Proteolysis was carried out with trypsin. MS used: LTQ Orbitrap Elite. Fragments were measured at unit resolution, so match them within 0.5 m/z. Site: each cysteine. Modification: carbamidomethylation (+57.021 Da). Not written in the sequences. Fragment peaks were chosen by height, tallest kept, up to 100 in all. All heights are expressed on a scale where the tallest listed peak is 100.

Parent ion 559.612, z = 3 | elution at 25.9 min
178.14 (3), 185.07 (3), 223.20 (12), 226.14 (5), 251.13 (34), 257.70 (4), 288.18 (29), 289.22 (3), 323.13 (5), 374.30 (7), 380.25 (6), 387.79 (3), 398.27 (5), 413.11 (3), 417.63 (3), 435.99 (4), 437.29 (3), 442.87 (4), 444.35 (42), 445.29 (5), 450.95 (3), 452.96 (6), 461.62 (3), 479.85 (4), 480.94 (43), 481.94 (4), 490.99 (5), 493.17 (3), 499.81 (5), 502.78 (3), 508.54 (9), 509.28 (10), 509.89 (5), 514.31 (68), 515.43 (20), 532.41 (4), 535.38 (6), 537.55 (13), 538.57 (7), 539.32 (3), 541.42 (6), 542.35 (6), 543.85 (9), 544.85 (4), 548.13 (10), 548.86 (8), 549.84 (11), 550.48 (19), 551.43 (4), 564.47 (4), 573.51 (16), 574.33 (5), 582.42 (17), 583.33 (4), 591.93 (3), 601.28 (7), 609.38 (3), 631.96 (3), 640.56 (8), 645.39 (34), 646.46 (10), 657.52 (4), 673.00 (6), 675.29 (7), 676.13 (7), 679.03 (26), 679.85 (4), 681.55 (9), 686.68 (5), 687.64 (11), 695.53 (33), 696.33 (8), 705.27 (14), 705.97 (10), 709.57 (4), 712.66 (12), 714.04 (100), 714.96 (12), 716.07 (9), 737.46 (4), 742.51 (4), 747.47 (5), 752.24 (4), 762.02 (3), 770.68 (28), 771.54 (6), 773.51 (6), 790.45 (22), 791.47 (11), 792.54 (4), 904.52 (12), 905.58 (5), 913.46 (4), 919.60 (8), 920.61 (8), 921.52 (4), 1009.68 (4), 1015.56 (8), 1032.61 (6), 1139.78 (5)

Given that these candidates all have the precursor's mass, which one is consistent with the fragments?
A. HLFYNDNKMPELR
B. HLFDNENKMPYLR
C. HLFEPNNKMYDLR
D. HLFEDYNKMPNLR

Candidate A.

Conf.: 0.99
Matched peaks:
m/z 223.20: a(2)
m/z 251.13: b(2)
m/z 288.18: y(2)
m/z 380.25: b(3)-18
m/z 398.27: b(3)
m/z 444.35: y(7)(2+)
m/z 514.31: y(4)
m/z 515.43: y(4)+i
m/z 549.84: y(9)-18(2+)
m/z 573.51: b(9)-18(2+)
m/z 582.42: b(9)(2+)
m/z 645.39: y(5)
m/z 646.46: y(5)+i
m/z 675.29: b(5)
m/z 695.53: b(11)(2+)
m/z 714.04: y(11)(2+)
m/z 770.68: y(12)(2+)
m/z 773.51: y(6)
m/z 790.45: b(6)
m/z 791.47: b(6)+i
m/z 904.52: b(7)
m/z 905.58: b(7)+i
m/z 1032.61: b(8)